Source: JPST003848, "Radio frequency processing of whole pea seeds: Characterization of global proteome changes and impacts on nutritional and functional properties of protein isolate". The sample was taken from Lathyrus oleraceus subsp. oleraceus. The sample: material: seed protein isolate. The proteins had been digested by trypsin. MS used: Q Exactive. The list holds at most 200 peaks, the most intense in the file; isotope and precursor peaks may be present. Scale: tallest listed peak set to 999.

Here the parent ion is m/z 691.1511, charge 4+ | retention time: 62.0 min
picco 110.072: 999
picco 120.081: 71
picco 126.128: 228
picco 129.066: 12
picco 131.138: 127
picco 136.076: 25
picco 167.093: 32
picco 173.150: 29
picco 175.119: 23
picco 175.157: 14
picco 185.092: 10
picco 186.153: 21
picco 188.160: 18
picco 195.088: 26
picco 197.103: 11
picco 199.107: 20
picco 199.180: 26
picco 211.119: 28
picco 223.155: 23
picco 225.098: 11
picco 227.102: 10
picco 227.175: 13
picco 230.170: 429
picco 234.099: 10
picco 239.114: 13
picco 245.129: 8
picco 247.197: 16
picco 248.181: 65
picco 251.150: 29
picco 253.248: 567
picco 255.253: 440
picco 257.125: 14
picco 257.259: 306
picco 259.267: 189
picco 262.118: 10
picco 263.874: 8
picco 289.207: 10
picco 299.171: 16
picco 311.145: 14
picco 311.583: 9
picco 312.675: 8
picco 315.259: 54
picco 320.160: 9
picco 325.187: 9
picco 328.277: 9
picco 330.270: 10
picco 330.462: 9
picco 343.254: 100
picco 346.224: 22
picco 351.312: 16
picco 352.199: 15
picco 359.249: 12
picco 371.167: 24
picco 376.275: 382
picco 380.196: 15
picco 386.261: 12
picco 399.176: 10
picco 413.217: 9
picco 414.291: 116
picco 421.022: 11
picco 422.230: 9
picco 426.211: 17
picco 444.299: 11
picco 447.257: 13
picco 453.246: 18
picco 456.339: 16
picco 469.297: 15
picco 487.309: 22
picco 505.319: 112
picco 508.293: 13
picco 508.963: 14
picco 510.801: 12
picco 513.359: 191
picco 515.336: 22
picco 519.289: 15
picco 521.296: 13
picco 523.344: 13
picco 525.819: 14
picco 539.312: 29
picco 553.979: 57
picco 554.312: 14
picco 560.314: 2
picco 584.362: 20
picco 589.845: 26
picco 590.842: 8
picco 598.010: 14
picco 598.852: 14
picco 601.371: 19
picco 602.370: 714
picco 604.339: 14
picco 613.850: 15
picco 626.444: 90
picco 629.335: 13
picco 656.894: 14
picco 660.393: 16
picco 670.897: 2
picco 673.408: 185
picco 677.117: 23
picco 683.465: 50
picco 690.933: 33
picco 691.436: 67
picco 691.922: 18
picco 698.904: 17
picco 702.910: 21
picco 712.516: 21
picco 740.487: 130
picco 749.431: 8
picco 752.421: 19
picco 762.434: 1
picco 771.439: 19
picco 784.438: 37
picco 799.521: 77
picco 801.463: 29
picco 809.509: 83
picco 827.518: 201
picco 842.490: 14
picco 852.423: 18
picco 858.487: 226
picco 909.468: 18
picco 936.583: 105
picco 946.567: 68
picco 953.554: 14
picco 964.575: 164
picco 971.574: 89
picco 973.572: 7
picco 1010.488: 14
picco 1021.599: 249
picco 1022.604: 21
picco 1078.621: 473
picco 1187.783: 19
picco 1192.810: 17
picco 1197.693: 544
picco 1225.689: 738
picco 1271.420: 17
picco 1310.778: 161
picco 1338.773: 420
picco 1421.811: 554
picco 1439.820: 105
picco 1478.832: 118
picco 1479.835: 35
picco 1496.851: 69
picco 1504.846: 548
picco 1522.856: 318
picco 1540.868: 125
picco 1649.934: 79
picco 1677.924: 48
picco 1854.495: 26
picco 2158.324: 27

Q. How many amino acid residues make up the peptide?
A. The peptide has 23 residues.

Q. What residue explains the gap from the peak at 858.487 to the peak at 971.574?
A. Peak-to-peak difference 113.087; matches leucine or isoleucine (L/I), residue mass 113.084.

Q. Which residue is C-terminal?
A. K = lysine.

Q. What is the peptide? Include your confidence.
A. (tmt)-IAVLGGSHGGFLTTHLIGQAPEK(tmt) (confident, 99%)

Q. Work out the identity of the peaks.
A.
m/z 110.07: imm H
m/z 120.08: imm F
m/z 126.13: reporter ion
m/z 131.14: reporter ion
m/z 167.09: internal HG-CO
m/z 195.09: internal HG
m/z 197.10: internal SH-CO
m/z 199.11: internal PE-CO
m/z 199.18: internal LI-CO
m/z 211.12: internal TH-CO
m/z 223.16: internal HL-CO
m/z 225.10: internal SH
m/z 227.10: internal PE
m/z 227.18: internal LI
m/z 230.17: tag ion
m/z 239.11: internal TH
m/z 251.15: internal HL
m/z 257.13: internal GQA
m/z 262.12: internal GGF
m/z 299.17: internal IGQ
m/z 315.26: a1
m/z 343.25: b1
m/z 352.20: internal THL
m/z 359.25: y1-NH3
m/z 376.28: y1
m/z 399.18: internal HGGF
m/z 414.29: b2
m/z 453.25: internal LTTH
m/z 487.31: y2-H2O
m/z 505.32: y2
m/z 513.36: b3
m/z 584.36: y3-H2O
m/z 602.37: y3
m/z 604.34: b11-H2O²⁺
m/z 626.44: b4
m/z 673.41: y4
m/z 683.47: b5
m/z 740.49: b6
m/z 784.44: y5-NH3
m/z 799.52: a7
m/z 801.46: y5
m/z 809.51: b7-H2O
m/z 827.52: b7
m/z 842.49: y13²⁺
m/z 858.49: y6
m/z 936.58: a8
m/z 946.57: b8-H2O
m/z 953.55: y7-H2O
m/z 964.58: b8
m/z 971.57: y7
m/z 1021.60: b9
m/z 1022.60: b9+i
m/z 1078.62: b10
m/z 1197.69: a11
m/z 1225.69: b11
m/z 1310.78: a12
m/z 1338.77: b12
m/z 1421.81: b13-H2O
m/z 1439.82: b13
m/z 1522.86: b14-H2O
m/z 1540.87: b14
m/z 1649.93: a15
m/z 1677.92: b15

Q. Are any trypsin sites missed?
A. Zero missed sites.

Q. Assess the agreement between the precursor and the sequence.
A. Expected m/z 691.1496; deviation +2.2 ppm.